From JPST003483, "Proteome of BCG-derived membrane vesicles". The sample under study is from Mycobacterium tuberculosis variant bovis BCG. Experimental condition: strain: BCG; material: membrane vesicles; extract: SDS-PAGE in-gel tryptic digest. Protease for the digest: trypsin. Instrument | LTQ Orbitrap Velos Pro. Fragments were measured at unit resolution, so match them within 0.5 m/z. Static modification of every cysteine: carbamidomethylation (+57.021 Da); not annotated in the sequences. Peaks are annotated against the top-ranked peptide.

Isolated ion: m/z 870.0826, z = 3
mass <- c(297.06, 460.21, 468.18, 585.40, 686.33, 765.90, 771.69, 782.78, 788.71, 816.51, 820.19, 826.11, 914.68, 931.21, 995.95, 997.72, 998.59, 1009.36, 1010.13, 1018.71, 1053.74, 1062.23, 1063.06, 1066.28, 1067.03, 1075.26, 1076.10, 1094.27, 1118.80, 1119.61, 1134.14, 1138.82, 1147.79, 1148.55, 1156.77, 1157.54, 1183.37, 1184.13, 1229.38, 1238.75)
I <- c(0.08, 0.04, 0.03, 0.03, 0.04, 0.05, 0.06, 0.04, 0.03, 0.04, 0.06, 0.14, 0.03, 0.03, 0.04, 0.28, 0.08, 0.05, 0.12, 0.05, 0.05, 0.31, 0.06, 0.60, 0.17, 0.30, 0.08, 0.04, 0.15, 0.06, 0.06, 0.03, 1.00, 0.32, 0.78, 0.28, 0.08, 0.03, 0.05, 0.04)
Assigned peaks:
1147.79,b19-18(2+)
1156.77,b19(2+)
1066.28,b18-18(2+)
1062.23,y17(2+)
1075.26,b18(2+)
997.72,y16(2+)
1118.80,y18(2+)
826.11,b20(3+)
1183.37,y19(2+)
297.06,y2
1018.71,b17(2+)
460.21,y3
468.18,b4-18
Possible identities:
1) ENEIEPVNIRPHPYEFALYYD	high
PTMs: none | Chemical formula: C121H170N28O37 | Share of listed intensity explained: 66% | Bond coverage: 8 of 20 | Order not shown by the fragments: E1-N2, P6-A17